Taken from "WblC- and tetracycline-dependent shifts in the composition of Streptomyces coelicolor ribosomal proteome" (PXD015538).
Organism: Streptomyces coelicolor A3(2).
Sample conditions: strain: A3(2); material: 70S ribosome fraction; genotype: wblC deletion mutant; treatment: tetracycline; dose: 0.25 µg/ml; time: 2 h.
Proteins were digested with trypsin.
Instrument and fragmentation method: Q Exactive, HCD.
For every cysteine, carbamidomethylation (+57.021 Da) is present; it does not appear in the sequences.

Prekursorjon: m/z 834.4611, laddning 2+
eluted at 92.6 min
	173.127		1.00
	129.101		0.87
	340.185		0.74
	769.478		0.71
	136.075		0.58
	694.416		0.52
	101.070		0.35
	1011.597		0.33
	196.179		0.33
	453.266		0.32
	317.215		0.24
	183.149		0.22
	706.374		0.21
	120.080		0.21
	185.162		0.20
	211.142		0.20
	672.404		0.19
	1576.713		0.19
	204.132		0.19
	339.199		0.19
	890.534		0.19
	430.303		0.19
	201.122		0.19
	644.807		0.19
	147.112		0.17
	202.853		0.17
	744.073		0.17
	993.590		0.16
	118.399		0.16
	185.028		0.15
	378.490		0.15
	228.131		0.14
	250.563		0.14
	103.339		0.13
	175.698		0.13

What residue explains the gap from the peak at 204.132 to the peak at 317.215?
Subtraction gives 113.083, which matches the residue mass of leucine or isoleucine (L/I) (113.084).

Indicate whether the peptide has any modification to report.
No modifications to list.

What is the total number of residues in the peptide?
15 residues in total.

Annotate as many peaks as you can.
Imm-Q (101.070); y1-H2O (129.101); y1 (147.112); a2 (173.127); b2 (201.122); y2 (204.132); y3 (317.215); internal ELP (340.185); y4 (430.303); internal ELPL (453.266); y7 (769.478); y9-H2O (993.590); y9 (1011.597)

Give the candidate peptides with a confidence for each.
TVQDNVELPLEILGK
Estimated probability: 99%
Also possible: none

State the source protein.
Methionine import ATP-binding protein MetN (metN, Q9L1C3), residues 104 to 118.

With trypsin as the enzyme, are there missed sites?
Count: 0.

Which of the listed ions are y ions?
y1, y2, y3, y4, y7 and y9.